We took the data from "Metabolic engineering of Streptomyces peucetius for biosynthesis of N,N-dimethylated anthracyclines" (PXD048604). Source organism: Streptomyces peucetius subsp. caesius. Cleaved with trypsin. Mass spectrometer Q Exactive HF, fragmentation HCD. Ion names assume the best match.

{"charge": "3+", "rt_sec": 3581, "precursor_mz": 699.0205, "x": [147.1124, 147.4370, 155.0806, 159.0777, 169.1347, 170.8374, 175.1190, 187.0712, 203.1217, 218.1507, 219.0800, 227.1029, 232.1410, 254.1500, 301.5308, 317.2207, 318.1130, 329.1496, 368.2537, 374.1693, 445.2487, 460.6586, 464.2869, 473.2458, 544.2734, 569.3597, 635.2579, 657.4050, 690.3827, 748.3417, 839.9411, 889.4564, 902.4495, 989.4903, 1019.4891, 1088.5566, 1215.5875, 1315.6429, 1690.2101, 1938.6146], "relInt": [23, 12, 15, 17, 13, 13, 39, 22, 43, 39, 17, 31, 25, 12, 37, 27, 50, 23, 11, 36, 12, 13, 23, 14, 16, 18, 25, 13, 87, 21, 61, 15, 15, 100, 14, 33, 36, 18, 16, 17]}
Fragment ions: {"147.1124": "y1 +K", "218.1507": "y2 +A", "317.2207": "y3 +V", "464.2869": "y4 +F", "690.3827": "y6 +PE", "839.9411": "y15++", "889.4564": "y16++ +V", "187.0712": "b2 +AD", "318.1130": "b3 +M", "635.2579": "b6 +VSM", "159.0777": "a2", "374.1693": "int. PEF"}
Peptide: ADMVSMARPFLADPEFVAK
P(correct): 0.99
Modifications: none
Share of listed intensity explained: 40%
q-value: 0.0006
Source protein: NADPH-dependent 2,4-dienoyl-CoA reductase (OGH68_19155, A0ABY6I8Q9)
Residues: 317-335
Protein's organism: Streptomyces peucetius
Neutral mass: 2094.040 Da
Order not fixed by the main ion series: A1-D2, S5-M6, A7-D13, P14-E15